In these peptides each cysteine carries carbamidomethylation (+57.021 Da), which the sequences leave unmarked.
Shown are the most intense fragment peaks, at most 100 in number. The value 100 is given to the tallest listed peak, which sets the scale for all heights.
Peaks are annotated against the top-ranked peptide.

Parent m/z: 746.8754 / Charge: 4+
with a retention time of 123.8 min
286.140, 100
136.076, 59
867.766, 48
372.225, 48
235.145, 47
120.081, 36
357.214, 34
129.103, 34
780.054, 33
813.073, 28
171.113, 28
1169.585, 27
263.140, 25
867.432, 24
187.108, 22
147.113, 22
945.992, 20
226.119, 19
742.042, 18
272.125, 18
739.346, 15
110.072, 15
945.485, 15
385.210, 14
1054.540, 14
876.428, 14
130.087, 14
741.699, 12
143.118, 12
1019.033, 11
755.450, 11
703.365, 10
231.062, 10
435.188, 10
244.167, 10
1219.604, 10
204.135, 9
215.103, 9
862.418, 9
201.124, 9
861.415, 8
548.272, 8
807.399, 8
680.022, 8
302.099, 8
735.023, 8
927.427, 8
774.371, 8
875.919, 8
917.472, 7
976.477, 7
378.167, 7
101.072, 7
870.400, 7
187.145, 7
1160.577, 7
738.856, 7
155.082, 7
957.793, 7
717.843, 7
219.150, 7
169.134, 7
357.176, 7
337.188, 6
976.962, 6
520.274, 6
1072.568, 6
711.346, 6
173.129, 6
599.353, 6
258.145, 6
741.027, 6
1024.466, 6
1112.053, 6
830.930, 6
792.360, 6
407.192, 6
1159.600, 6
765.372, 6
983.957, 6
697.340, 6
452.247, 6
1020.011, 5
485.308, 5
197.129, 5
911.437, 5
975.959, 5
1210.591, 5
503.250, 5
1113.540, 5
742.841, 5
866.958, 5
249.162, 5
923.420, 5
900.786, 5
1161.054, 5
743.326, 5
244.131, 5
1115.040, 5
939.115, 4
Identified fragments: 147.11 -> y1, 372.23 -> y3, 485.31 -> y4, 599.35 -> y5, 755.45 -> y7, 1072.57 -> y10, 1159.60 -> y11, 830.93 -> y15^2, 945.49 -> y18^2, 1019.03 -> y19^2, 1054.54 -> y20^2, 703.37 -> y20^3, 1112.05 -> y21^2, 741.70 -> y21^3, 1169.59 -> y22^2, 780.05 -> y22^3, 813.07 -> y23^3, 867.43 -> y24^3, 957.79 -> y27^3, 171.11 -> b2, 286.14 -> b3, 385.21 -> b4, 548.27 -> b5, 129.10 -> y1-18, 130.09 -> y1-17, 1160.58 -> y22-18^2, 1161.05 -> y22-17^2, 1210.59 -> y23-17^2, 143.12 -> a2, 258.15 -> a3, 357.21 -> a4, 520.27 -> a5, 187.11 -> DV-28 internal, 215.10 -> DV internal, 226.12 -> PQ internal, 231.06 -> N(deam)D internal, 235.15 -> VY-28 internal, 263.14 -> VY internal, 272.13 -> GDV internal, 302.10 -> N(deam)DA internal, 378.17 -> DVY internal, 435.19 -> GDVY internal, 101.07 -> immonium Q, 110.07 -> immonium H, 120.08 -> immonium F, 136.08 -> immonium Y, 867.77 -> y24^3 13C, 945.99 -> y18^2 13C
Peptide candidates:
1. LGDVYVN(deam)DAFGTAHRAHSSMVGVNLPQK, 0.95
Mods: deamidation on N7; Formula: C130H202N38O41S; Precursor mass error: +3.8 ppm; Matched intensity: 72%; Backbone bonds with an ion: 18 of 27; From protein: Phosphoglycerate kinase 1 (PGK1, P00558); Residues: 157-184; Protein's organism: Homo sapiens; Observed mass: 2983.472 Da

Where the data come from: Derived from Homo sapiens. Experimental condition: method: Q Exactive, LC-MS/MS. The digesting enzyme was trypsin. Fragmentation was done with HCD.